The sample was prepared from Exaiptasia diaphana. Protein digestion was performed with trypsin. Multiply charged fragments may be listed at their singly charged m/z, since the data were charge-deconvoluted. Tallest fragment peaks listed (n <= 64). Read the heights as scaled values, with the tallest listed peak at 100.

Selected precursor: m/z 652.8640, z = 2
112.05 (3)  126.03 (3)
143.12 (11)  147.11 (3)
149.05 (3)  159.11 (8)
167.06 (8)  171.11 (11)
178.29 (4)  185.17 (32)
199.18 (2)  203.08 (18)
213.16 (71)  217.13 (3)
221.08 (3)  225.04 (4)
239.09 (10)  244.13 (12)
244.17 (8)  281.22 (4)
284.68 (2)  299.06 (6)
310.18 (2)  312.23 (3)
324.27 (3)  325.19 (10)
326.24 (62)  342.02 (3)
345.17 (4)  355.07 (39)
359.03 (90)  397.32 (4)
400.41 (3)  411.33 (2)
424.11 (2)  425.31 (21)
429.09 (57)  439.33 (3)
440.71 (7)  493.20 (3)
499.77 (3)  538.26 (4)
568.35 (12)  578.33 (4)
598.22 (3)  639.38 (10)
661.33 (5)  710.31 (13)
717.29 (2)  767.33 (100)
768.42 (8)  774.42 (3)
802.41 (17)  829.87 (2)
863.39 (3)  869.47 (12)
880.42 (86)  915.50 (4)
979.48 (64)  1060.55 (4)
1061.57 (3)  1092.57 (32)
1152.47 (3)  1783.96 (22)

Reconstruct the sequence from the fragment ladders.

The precursor, m/z 652.8640 with charge state 2+, has neutral mass 1303.713 Da.

y ladder (C-terminus first), start = water + proton (19.018):
y1 147.11: +128.09 = K
y2 310.18: +163.07 = Y
y4 538.26: +228.08 = tentatively M + P, or N + N, order unknown
y6 710.31: +172.05 = tentatively D + G, order unknown
y7 767.33: +57.02 = G
y8 880.42: +113.09 = L/I
y9 979.48: +99.06 = V
y10 1092.57: +113.09 = L/I
MH+ exceeds the last y ion by 212.15, corresponding to tentatively L/I + V, order unknown

b series (read from the N-terminus; start 1.007, a proton):
b2 213.16: +212.15 = tentatively L/I + V, order unknown
b3 326.24: +113.08 = L/I
b4 425.31: +99.07 = V

These singly charged ions give only part of the sequence: <212.15>LVLG<172.05><228.08>YK. Leu and Ile weigh the same, so both are written L.

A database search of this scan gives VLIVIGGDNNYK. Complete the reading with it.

- VL: calculated 212.152, observed 212.15
- GD: calculated 172.048, observed 172.05
- NN: calculated 228.086, observed 228.08
Calculated mass 1303.714 Da; observed 1303.713 Da.

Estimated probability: 99%
Labelled peaks: 143.12 int(IG-28), 147.11 y1, 171.11 int(IG), 185.17 a2, 213.16 b2, 310.18 y2, 326.24 b3, 397.32 a4, 425.31 b4, 439.33 int(LIVI), 440.71 y8^2+, 538.26 y4, 710.31 y6, 767.33 y7, 863.39 y8-17, 880.42 y8, 979.48 y9, 1092.57 y10